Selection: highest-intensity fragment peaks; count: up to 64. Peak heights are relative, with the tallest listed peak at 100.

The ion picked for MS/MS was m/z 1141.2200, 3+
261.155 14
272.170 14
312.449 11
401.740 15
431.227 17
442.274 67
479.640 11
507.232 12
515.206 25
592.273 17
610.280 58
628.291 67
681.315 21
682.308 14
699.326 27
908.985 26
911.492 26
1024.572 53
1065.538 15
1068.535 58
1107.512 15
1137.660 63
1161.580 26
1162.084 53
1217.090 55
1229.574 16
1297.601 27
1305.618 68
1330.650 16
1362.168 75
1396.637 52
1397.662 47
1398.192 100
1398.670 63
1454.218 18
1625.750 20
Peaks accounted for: 442.274 y4, 911.492 y8, 1024.572 y9 +L, 1137.660 y10 +L, 908.985 y16²⁺, 1068.535 y19²⁺ +GFD, 1161.580 y20²⁺ +W, 1305.618 y22²⁺ +C[+57.0215]Q, 1362.168 y23²⁺ +I, 1397.662 y24²⁺ +A, 1454.218 y25²⁺ +L, 515.206 b5, 628.291 b6 +L, 699.326 b7 +A, 1217.090 y21-NH3²⁺, 610.280 b6-H2O, 681.315 b7-H2O, 682.308 b7-NH3, 1162.084 y20²⁺ isotope
Top candidate: [+42.0106]-ETGANLAIC[+57.0215]QWGFDDEANHLLLQNNLPAVR
Assignment confidence: 90%
Other contenders: none
Modifications: acetylation on the N-terminus and carbamidomethylation on C9
Theoretical neutral mass: 3420.6521 Da
Error: -4.1 ppm
Share of listed intensity explained: 66%
Backbone bonds with an ion: 11 of 29
Protein: T-complex protein 1 subunit epsilon (CCT5, P48643)
Position in protein: 294-323
Species: Homo sapiens
Residues the ladder does not order: E1-N5, C9-Q10, G12-D14, D15-L20, Q23-L26, P27-R30

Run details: Sample origin: Homo sapiens. The sample: material: cultured cells; medium: RPMI 1640 with 10% fetal calf serum. Protein cleavage by trypsin. Ions fragmented via HCD.